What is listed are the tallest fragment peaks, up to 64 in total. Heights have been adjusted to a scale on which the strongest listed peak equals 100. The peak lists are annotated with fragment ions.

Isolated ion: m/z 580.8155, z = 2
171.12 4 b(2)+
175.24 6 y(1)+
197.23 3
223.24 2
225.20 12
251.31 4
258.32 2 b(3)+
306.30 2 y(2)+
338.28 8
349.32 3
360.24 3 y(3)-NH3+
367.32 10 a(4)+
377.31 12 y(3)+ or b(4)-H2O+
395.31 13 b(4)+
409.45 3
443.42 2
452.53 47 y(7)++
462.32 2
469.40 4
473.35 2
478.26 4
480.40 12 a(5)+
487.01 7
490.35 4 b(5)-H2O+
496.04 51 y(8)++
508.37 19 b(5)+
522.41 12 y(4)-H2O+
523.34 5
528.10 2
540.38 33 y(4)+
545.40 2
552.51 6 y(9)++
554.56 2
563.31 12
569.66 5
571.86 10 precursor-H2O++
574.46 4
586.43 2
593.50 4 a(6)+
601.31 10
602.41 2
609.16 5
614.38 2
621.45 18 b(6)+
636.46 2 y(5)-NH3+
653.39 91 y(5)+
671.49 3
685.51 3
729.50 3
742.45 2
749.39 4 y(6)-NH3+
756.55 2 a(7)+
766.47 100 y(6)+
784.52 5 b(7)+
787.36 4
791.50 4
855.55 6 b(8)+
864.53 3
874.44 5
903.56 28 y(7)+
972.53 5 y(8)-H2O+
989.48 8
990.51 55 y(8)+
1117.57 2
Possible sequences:
1. GISHLLYAMR 99%
PTMs: none
Mass error: -0.6 ppm
Backbone bonds with an ion: 9 of 9
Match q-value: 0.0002
Order not shown by the fragments: none

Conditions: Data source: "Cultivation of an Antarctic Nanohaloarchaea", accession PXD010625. Experimental condition: run type: fraction series; organism: Candidatus Nanohaloarchaeum antarcticus with Halorubrum lacusprofundi (enrichment co-culture); material: cells (whole cell protein extract); extract: SDS-PAGE gel slice, in-gel trypsin digest; fraction: gel slice below 52 kDa. Proteins were cut into peptides with trypsin. Data acquired on Orbitrap Fusion Lumos. The fragment scans are low resolution (about ±0.5 m/z).